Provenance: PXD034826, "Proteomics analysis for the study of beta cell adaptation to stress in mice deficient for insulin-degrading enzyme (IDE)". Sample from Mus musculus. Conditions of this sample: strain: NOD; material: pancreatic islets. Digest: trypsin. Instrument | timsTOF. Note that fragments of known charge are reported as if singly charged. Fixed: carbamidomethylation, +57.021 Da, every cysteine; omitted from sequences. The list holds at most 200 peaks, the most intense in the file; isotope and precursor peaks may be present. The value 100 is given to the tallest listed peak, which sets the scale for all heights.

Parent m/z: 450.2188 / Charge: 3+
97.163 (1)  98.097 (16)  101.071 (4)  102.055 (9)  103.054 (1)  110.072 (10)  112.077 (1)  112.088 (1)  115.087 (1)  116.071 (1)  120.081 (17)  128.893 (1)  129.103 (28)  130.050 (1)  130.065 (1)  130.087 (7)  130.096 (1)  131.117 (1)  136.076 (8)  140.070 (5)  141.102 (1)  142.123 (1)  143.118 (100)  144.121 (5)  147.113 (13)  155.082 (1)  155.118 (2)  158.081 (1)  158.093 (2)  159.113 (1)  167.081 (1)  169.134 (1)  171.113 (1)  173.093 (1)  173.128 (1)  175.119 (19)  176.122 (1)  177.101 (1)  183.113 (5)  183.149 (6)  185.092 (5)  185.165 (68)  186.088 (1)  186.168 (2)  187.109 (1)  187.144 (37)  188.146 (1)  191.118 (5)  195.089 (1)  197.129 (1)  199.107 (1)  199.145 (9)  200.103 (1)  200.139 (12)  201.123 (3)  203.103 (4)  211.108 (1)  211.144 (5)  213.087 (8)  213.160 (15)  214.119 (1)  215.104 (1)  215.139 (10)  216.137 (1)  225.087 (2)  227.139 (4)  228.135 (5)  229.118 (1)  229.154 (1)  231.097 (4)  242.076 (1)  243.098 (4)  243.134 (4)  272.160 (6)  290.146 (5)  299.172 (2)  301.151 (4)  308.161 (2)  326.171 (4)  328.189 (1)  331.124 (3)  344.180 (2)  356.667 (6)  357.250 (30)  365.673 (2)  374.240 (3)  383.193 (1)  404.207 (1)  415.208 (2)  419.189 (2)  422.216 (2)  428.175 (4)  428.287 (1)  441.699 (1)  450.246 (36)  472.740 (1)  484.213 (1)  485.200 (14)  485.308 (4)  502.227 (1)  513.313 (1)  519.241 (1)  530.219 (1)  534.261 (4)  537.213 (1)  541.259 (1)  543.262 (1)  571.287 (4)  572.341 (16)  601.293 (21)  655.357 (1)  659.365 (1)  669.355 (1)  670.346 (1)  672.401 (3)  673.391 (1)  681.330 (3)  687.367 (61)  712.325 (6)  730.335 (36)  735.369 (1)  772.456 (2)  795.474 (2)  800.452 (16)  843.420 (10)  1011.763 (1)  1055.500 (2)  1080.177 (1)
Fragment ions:
b2 +EI: 243.13
b5^2 +RTD: 308.16
b6 +D: 730.34
b6^2: 365.67
b7 +L: 843.42
b7^2: 422.22
b8^2 +C: 502.23
y2-H2O: 215.10
y3-H2O: 328.19
y5-H2O: 601.29
b3-H2O^2: 191.12
b6-H2O: 712.33
b6-H2O^2: 356.67
a1: 102.06
a2: 215.14
immonium R-NH3: 112.09
Putative IDs:
1. EIRTDDLCLDV [95%]
Mods: only the fixed ones; Precursor error: +0.4 ppm; Explained intensity: 14%; Bonds covered: 5 of 10; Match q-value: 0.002; Order not fixed by the main ion series: E1-I2, R3-D5, L9-V11